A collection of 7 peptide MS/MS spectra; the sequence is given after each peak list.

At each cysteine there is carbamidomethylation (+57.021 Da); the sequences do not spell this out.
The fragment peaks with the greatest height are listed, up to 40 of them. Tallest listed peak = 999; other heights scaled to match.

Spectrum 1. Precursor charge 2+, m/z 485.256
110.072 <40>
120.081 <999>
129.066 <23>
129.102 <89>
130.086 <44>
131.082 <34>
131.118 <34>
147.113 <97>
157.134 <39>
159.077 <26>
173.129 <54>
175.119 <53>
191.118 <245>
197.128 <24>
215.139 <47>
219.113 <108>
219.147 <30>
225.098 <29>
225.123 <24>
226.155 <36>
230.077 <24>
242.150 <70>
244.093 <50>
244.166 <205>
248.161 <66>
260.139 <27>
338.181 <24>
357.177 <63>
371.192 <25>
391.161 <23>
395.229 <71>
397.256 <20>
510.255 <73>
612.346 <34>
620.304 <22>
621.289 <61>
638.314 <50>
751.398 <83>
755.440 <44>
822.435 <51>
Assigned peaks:
y1 +K: 147.11
y2 +T: 248.16
y3 +F: 395.23
y4 +D: 510.26
y5 +Q: 638.31
y6 +L: 751.40
y7 +A: 822.44
b2 +FA: 219.11
y1-18: 129.10
y1-17: 130.09
y5-18: 620.30
y5-17: 621.29
a2: 191.12
internal LQ: 242.15
internal QD: 244.09
internal LQD: 357.18
internal QDF: 391.16
imm. F: 120.08
Top hit: FALQDFTK
Est. probability: 0.99
Formula: C46H68N10O13 | Share of listed intensity explained: 72% | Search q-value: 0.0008 | Observed mass: 968.497 Da

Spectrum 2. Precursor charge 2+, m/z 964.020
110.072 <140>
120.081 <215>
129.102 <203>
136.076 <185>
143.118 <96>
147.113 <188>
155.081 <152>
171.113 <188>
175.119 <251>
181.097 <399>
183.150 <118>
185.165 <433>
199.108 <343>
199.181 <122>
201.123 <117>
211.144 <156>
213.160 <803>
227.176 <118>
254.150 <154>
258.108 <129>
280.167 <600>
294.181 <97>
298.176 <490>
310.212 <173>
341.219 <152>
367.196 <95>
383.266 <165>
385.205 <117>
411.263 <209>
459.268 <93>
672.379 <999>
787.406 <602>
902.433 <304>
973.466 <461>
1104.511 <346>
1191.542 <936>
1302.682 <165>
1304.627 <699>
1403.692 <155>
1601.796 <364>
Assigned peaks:
y1 +R: 175.12
y4 +ANV: 459.27
y6 +NV: 672.38
y7 +D: 787.41
y8 +D: 902.43
y9 +A: 973.47
y10 +M: 1104.51
y11 +S: 1191.54
y12 +L: 1304.63
y13 +V: 1403.69
y15 +PT: 1601.80
b2 +VL: 213.16
a2: 185.17
internal VA-28: 143.12
internal VA: 171.11
internal PT-18: 181.10
internal LP-28: 183.15
internal PT: 199.11
internal LL-28: 199.18
internal TV: 201.12
internal LP: 211.14
internal LL: 227.18
internal PTV-18: 280.17
internal PTV: 298.18
internal LPTV: 411.26
Top hit: VLLPTVLSMADDNVANVR
Est. probability: 0.99
Formula: C83H143N23O27S | Share of listed intensity explained: 80% | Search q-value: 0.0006 | Observed mass: 1926.025 Da

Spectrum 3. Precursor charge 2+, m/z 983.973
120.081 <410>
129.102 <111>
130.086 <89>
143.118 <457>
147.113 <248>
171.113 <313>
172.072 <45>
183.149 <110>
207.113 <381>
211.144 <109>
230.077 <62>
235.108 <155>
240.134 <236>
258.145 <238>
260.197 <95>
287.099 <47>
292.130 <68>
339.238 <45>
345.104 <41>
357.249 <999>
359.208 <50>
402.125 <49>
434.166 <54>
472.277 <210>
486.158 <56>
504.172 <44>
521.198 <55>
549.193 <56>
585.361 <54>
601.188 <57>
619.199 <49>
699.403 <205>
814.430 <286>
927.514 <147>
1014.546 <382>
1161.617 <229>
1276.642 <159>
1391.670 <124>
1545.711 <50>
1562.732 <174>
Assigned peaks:
y1 +K: 147.11
y2 +L: 260.20
y3 +P: 357.25
y4 +D: 472.28
y5 +L: 585.36
y6 +N: 699.40
y7 +D: 814.43
y8 +I: 927.51
y9 +S: 1014.55
y10 +F: 1161.62
y11 +D: 1276.64
y12 +D: 1391.67
y14 +GN: 1562.73
b2 +GI: 171.11
b3 +S: 258.15
y1-18: 129.10
y1-17: 130.09
y3-18: 339.24
y14-17: 1545.71
b3-18: 240.13
a2: 143.12
internal GN: 172.07
internal PL-28: 183.15
internal SF-28: 207.11
internal PL: 211.14
internal ND: 230.08
internal SF: 235.11
internal GND: 287.10
internal SFG: 292.13
internal NDD: 345.10
internal GNDD: 402.13
internal FGND: 434.17
imm. F: 120.08
Top hit: GISFGNDDFSIDNLDPLK
Est. probability: 0.99
Formula: C87H131N21O31 | Share of listed intensity explained: 95% | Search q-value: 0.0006 | Observed mass: 1965.931 Da

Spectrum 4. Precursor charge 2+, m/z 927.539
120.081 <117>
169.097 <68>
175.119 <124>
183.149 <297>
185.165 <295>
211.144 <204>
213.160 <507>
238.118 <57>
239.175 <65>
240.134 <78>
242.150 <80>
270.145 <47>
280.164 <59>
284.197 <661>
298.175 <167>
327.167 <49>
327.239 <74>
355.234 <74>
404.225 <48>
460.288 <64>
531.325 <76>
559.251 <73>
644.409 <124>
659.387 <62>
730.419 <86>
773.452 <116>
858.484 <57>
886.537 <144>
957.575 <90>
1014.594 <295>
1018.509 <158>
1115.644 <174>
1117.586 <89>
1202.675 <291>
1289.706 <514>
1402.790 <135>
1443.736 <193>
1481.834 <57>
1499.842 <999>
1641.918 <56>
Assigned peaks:
y1 +R: 175.12
y4 +ATL: 460.29
y5 +A: 531.33
y6 +L: 644.41
y7 +E: 773.45
y8 +L: 886.54
y9 +A: 957.58
y10 +G: 1014.59
y11 +T: 1115.64
y12 +S: 1202.68
y13 +S: 1289.71
y14 +L: 1402.79
y15 +P: 1499.84
y17 +AA: 1641.92
b2 +LV: 213.16
b3 +A: 284.20
b4 +A: 355.23
y15-18: 1481.83
a2: 185.17
a4: 327.24
internal AP: 169.10
internal PL-28: 183.15
internal PL: 211.14
internal AAP: 240.13
internal VAA: 242.15
internal PLS-18: 280.16
internal PLS: 298.18
Top hit: LVAAPLSSTGALELAATLR
Est. probability: 0.99
Formula: C82H144N22O26 | Share of listed intensity explained: 84% | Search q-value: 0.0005 | Observed mass: 1853.063 Da

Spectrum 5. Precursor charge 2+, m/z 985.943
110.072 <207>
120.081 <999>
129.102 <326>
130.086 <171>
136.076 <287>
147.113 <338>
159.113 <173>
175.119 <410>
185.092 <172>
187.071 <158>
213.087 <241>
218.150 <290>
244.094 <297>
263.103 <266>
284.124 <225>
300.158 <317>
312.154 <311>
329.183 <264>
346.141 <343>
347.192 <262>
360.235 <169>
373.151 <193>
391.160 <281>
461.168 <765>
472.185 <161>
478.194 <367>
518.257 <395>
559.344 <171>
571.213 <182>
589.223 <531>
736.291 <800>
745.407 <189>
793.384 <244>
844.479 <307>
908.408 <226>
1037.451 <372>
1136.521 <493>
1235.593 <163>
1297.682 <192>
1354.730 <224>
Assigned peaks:
y1 +K: 147.11
y3 +AE: 347.19
y5 +GN: 518.26
y7 +FQ: 793.38
y8 +D: 908.41
y9 +E: 1037.45
y10 +V: 1136.52
y11 +V: 1235.59
b3 +[Gln->pyro-Glu]-QSF: 346.14
b4 +D: 461.17
b5 +Q: 589.22
b6 +F: 736.29
y1-18: 129.10
y1-17: 130.09
y3-18: 329.18
b5-18: 571.21
internal DQ: 244.09
internal FD: 263.10
internal FDQ: 391.16
internal SFDQ: 478.19
imm. F: 120.08
Top hit: [Gln->pyro-Glu]-QSFDQFVVEDFQGNAEK
Est. probability: 0.98
Formula: C88H123N21O31 | Share of listed intensity explained: 65% | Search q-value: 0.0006 | Observed mass: 1969.871 Da

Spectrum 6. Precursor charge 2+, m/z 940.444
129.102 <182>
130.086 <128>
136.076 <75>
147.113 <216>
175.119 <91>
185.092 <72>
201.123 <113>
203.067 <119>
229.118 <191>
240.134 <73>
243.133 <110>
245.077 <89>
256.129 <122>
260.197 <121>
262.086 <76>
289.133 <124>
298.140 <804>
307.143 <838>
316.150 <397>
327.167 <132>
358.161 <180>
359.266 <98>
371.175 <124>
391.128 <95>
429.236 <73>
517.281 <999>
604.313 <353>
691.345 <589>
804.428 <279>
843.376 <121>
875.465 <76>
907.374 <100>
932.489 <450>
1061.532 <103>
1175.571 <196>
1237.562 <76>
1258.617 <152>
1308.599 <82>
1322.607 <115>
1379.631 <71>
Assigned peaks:
y1 +K: 147.11
y2 +C: 307.14
y4 +PI: 517.28
y5 +S: 604.31
y6 +S: 691.35
y7 +I: 804.43
y8 +A: 875.47
y9 +G: 932.49
y10 +E: 1061.53
y11 +N: 1175.57
y12 +M[Oxidation]: 1322.61
b2 +DS: 203.07
b3 +L: 316.15
b4 +L: 429.24
y1-18: 129.10
y1-17: 130.09
y2-18: 289.13
y12-64: 1258.62
b3-18: 298.14
internal SP: 185.09
internal SL: 201.12
internal LE: 243.13
internal M[Oxidation]N: 262.09
internal PIC: 371.18
internal EM[Oxidation]N: 391.13
Top hit: DSLLEM[Oxidation]NEGAISSPICK
Est. probability: 0.99
Formula: C77H130N20O30S2 | Share of listed intensity explained: 81% | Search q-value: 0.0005 | Observed mass: 1878.873 Da

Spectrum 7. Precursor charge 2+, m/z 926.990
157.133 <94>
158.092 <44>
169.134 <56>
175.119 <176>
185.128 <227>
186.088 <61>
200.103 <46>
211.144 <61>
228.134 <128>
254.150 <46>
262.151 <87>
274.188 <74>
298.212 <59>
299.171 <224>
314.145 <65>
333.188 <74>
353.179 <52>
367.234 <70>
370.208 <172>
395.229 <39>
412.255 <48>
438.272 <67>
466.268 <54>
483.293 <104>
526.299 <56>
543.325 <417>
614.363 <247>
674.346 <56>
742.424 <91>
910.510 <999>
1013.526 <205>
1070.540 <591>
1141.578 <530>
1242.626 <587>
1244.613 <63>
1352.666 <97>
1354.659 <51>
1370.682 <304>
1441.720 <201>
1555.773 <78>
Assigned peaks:
y1 +R: 175.12
y2 +S: 262.15
y3 +A: 333.19
y5 +PL: 543.33
y6 +A: 614.36
y7 +Q: 742.42
y9 +PA: 910.51
y10 +C: 1070.54
y11 +A: 1141.58
y12 +T: 1242.63
y13 +Q: 1370.68
y14 +A: 1441.72
y15 +N: 1555.77
b2 +LA: 185.13
b3 +L: 298.21
b4 +N: 412.26
b5 +A: 483.29
y1-17: 158.09
y5-17: 526.30
y13-18: 1352.67
b4-17: 395.23
b5-17: 466.27
a2: 157.13
internal NA: 186.09
internal AQ: 200.10
internal PL: 211.14
internal LN: 228.13
internal ALN: 299.17
internal NAQ: 314.15
internal ALNA: 370.21
Top hit: LALNAQTACPAQAPLASR
Est. probability: 0.99
Formula: C78H133N25O25S | Share of listed intensity explained: 89% | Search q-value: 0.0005 | Observed mass: 1851.965 Da

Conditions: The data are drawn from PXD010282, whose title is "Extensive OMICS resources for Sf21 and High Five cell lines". The study covers Spodoptera frugiperda and Trichoplusia ni. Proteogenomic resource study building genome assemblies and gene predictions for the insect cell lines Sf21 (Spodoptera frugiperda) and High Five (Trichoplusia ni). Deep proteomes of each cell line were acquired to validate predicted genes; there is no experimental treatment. Enzymatic digestion was performed using trypsin. Processing: isotope clusters collapsed and converted to charge 1; other peaks left as measured.